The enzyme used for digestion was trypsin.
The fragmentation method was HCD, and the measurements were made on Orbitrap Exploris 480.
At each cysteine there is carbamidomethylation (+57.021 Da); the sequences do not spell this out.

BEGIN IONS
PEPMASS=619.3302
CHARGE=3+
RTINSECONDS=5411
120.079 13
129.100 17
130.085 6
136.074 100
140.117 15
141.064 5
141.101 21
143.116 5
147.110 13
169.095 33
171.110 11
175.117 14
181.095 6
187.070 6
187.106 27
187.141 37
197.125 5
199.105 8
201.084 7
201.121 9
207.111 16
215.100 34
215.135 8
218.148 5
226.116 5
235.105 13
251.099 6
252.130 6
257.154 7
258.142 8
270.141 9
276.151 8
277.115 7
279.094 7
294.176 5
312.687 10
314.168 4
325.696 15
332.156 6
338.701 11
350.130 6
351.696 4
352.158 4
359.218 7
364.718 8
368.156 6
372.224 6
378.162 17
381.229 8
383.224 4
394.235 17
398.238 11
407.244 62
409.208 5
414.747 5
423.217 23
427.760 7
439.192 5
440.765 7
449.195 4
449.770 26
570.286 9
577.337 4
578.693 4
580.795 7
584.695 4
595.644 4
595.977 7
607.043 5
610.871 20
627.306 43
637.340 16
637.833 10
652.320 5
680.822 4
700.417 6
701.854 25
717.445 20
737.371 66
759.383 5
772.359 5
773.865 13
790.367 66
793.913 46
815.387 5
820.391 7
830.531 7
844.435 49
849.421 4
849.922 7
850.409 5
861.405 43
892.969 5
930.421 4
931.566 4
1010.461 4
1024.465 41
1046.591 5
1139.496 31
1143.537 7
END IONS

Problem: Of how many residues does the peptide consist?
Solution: The peptide has 16 residues.

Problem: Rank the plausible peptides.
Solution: APTLAELTIEDEELRR
Match probability: 0.99
Other candidates: n/a

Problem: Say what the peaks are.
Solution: a2+ at 141.101; b2+ at 169.095; y1+ at 175.117; b3-H2O+ at 252.130; b3+ at 270.141; internal LAE at 314.168; y5++ at 351.696; b4+ at 383.224; y6++ at 409.208; y9++ at 580.795; y15+++ at 595.644; y15+++ 13C at 595.977; y10++ at 637.340; y11++ at 701.854; y12++ at 737.371; y13++ at 793.913; y14++ at 844.435; y15++ at 892.969; y9-NH3+ at 1143.537
Likely interfering peptide: VDYAYGFFEK (2+, m/z 619.79): y1+ at 147.110; b2+ at 215.100; y2+ at 276.151; b3+ at 378.162; y3+ at 423.217; b4+ at 449.195; y4+ at 570.286; y5+ at 627.306; y6+ at 790.367; y7+ at 861.405; y8+ at 1024.465; y9+ at 1139.496